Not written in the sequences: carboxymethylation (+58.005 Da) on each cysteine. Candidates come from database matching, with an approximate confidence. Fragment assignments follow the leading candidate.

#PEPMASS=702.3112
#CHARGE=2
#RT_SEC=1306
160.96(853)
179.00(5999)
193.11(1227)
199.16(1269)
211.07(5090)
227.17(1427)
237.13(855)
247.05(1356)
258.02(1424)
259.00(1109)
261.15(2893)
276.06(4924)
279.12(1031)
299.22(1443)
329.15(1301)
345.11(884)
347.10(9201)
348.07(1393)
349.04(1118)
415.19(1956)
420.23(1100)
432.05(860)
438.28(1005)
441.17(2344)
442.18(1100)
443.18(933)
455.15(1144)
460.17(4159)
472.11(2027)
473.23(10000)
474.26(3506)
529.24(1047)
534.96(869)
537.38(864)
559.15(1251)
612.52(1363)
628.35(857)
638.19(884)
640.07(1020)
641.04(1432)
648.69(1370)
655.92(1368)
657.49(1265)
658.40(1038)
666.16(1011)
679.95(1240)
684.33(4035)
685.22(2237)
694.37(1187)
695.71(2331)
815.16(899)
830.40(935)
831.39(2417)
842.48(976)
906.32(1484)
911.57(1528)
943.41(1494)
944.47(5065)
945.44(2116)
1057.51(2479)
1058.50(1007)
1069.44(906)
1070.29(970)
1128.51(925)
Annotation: 261.15 y2 +NK, 473.23 y4 +PN(deam), 831.39 y7 +NED, 944.47 y8 +I, 1057.51 y9 +I, 529.24 y9++, 1128.51 y10 +A, 276.06 b2 +CN, 347.10 b3 +A, 460.17 b4 +I, 455.15 y4-H2O, 258.02 b2-H2O, 329.15 b3-H2O, 474.26 y4 isotope, 945.44 y8 isotope, 1058.50 y9 isotope
Leading candidate: CNAIINEDPN(deam)NK
Estimated probability: 0.80
Other contenders: CNAIINEDPNN(deam)K - 0.10; CNAIIN(deam)EDPNNK - 0.05
Same sequence; the site is what is uncertain.
Protein match: Kinesin-like protein KIF1A (Kif1a, P33173) | Neutral mass: 1402.608 Da

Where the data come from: Protein cleavage by trypsin. MS instrument: Orbitrap Fusion Lumos | fragmentation: HCD. The fragment scans are low resolution (about ±0.5 m/z).